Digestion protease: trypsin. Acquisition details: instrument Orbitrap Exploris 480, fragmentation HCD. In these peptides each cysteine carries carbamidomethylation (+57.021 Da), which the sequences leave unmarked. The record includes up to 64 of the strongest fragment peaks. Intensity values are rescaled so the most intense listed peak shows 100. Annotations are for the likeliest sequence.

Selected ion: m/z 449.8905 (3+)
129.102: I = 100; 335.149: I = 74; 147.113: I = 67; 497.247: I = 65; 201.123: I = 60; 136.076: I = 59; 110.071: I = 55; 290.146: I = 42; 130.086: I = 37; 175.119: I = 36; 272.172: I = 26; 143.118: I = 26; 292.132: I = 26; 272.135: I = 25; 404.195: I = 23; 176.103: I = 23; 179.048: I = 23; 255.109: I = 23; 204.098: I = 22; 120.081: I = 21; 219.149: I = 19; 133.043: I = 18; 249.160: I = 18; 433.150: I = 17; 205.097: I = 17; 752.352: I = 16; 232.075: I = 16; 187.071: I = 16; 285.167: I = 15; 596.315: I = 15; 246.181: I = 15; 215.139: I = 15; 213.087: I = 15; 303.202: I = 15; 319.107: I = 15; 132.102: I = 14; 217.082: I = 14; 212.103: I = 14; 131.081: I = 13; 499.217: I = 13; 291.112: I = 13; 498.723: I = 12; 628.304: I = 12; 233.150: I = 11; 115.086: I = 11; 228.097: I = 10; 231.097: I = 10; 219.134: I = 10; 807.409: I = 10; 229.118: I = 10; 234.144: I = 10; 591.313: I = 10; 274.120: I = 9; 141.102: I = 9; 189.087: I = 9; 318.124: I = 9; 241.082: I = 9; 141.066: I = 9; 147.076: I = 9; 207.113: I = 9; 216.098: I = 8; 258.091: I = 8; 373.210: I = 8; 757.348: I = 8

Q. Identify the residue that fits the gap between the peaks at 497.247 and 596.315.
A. They sit 99.068 apart, and that matches valine (V) (residue mass 99.068).

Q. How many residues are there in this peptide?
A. A total of 11 residues.

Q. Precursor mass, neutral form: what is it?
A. From (m/z − 1.00728) × 3 we get 1346.650 Da.

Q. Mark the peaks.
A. 147.11 = y1; 404.20 = y3; 752.35 = y6; 285.17 = b2; 497.25 = b4; 596.32 = b5; 807.41 = b7; 129.10 = y1-H2O; 130.09 = y1-NH3; 290.15 = b5-NH3++; 110.07 = imm. H; 133.04 = imm. C(cam)

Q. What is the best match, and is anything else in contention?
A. RQPDVPNHPCK 0.99

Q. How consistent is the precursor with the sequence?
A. Theory gives m/z 449.8911; the error is then -1.2 ppm.

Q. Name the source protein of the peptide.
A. Prolow-density lipoprotein receptor-related protein 1 (LRP1, E1BGJ0), residues 3285 to 3295.

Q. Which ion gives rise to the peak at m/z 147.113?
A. The peak at m/z 147.113 is y1: the last residue (K), charge 1+.

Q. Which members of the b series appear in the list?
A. b2, b4, b5 and b7.